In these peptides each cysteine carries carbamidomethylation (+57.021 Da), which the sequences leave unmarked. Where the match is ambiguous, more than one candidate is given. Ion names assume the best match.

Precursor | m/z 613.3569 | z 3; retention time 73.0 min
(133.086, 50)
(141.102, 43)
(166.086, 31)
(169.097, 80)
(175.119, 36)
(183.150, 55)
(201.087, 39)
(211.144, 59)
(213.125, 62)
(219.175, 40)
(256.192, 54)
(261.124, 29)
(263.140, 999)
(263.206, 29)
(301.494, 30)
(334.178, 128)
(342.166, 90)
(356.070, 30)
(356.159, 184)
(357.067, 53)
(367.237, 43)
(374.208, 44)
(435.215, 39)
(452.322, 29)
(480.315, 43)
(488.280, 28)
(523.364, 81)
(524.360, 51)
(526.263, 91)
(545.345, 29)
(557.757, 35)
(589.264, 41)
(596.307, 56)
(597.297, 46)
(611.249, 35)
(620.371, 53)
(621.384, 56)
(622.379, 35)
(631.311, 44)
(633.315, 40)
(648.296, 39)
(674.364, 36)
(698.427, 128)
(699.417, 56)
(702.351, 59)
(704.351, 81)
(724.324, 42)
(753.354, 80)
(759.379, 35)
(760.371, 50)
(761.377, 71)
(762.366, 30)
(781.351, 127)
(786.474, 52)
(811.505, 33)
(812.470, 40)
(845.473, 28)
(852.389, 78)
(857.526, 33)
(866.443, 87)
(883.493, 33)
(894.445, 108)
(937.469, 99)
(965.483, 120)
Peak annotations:
488.280,y4+
698.427,y6+ +PL
811.505,y7+ +L
699.417,y13++
213.125,b2+ +[Formyl]-IA
342.166,b3+ +E
Ranking:
#1 [Formyl]-IAEVGGVPYLLPLVNQK, probability 40%
#2 none of these, probability 60%

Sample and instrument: The sample analysed here came from Homo sapiens. Recorded for this sample: material: kidney biopsy, formalin-fixed paraffin-embedded; clinical group: focal segmental glomerulosclerosis (children). The protease here was trypsin. Fragment spectra were generated by HCD and measured on Q Exactive HF.